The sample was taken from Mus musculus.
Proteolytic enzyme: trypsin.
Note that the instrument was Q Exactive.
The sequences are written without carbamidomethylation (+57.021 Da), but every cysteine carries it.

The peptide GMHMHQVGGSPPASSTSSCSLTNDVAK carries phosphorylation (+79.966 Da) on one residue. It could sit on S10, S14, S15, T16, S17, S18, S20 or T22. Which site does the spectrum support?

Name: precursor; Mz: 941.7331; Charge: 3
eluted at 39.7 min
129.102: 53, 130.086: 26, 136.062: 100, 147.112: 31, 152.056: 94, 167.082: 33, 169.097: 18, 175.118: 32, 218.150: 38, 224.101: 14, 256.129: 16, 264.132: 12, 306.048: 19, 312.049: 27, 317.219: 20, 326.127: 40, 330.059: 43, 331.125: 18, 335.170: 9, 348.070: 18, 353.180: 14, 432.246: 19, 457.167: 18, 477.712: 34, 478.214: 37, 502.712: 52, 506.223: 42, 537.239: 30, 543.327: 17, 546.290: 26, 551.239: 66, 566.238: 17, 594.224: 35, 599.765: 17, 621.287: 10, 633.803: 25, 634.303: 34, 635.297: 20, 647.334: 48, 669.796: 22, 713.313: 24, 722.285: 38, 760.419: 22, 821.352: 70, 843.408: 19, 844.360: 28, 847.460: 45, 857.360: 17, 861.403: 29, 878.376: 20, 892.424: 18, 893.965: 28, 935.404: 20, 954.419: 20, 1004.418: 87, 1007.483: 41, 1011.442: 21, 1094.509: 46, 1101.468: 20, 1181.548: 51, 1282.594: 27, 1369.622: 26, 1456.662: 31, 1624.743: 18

What is seen for y17^2 at 861.403, y14 at 1456.662 and y16 at 1624.743 fits S10 and does not fit S14. S10 fits y17^2 at 861.403, y13 at 1369.622 and y14 at 1456.662; the alternative, S15, fails to. y17^2 at 861.403, y12 at 1282.594 and y14 at 1456.662 will fit S10 but will not fit T16. The site turns out to be S10: GMHMHQVGGS(+79.97)PPASSTSSCSLTNDVAK.

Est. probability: 99%
Ions assigned:
y1	147.112
y2	218.150
y3	317.219
y4	432.246
y5	546.290
y6	647.334
y7	760.419
y9	1007.483
y10	1094.509
y11	1181.548
y12	1282.594
y13	1369.622
y14	1456.662
y16	1624.743
y17^2	861.403
b3	326.127
b4	457.167
b5	594.224
b6	722.285
b7	821.352
b8	878.376
b9	935.404
y1-H2O	129.102
y1-NH3	130.086
b10-H3PO4	1004.418
b10-H3PO4^2	502.712
b11-H3PO4	1101.468
b11-H3PO4^2	551.239
b12-H3PO4^2	599.765
internal-PA	169.097
internal-PAS	256.129
internal-TND	331.125
internal-PPAS	353.180